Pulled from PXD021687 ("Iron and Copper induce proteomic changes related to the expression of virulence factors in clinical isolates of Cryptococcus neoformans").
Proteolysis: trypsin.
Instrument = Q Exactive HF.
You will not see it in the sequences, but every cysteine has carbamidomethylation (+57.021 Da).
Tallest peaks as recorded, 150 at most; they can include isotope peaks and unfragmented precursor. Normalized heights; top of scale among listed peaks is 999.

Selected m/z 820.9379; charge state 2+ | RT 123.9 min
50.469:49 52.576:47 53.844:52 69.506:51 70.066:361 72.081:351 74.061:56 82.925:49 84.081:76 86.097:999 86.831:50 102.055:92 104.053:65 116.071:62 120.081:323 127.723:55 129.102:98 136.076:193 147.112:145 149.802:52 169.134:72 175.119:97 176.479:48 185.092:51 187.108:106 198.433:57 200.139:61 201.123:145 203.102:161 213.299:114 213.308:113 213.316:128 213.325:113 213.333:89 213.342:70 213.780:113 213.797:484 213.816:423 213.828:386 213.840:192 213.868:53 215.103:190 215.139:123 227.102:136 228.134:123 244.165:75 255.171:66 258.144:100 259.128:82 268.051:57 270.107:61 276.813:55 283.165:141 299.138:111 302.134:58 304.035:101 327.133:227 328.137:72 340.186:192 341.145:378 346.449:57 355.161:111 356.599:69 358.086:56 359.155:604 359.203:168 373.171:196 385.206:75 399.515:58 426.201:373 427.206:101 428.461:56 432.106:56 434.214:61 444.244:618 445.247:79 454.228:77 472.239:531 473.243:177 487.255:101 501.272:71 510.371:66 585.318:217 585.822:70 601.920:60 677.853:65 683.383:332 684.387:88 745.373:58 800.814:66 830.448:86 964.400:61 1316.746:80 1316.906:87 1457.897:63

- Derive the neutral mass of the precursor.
  Neutral mass = 2 × (m/z − 1.00728) = 1639.861 Da.

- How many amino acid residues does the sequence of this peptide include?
  It has 15 residues.

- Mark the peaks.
  175.119 = y1+, 359.203 = y3+, 683.383 = y6+, 830.448 = y7+, 585.318 = y10++, 215.103 = b2+, 302.134 = b3+, 359.155 = b4+, 472.239 = b5+, 341.145 = b4-H2O+, 454.228 = b5-H2O+, 187.108 = a2+, 444.244 = a5+, 258.144 = internal SGL, 340.186 = internal LPE, 487.255 = internal PEIF, 70.066 = imm P, 72.081 = imm V, 86.097 = imm L/I, 102.055 = imm E, 120.081 = imm F, 445.247 = a5+ iso1, 473.243 = b5+ iso1, 585.822 = y10++ iso1, 684.387 = y6+ iso1

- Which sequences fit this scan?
  DVSGLPEIFPINPSR (prob. 99%)

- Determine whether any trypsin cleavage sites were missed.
  Missed cleavages: none.

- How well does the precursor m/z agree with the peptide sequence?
  Calculated m/z: 820.9358; error: +2.6 ppm.

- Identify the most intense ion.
  The identity of the m/z 86.097 peak is imm L/I: the immonium ion of leucine or isoleucine.

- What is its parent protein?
  Uncharacterized protein (CNAG_05599, J9VX45), residues 289 to 303.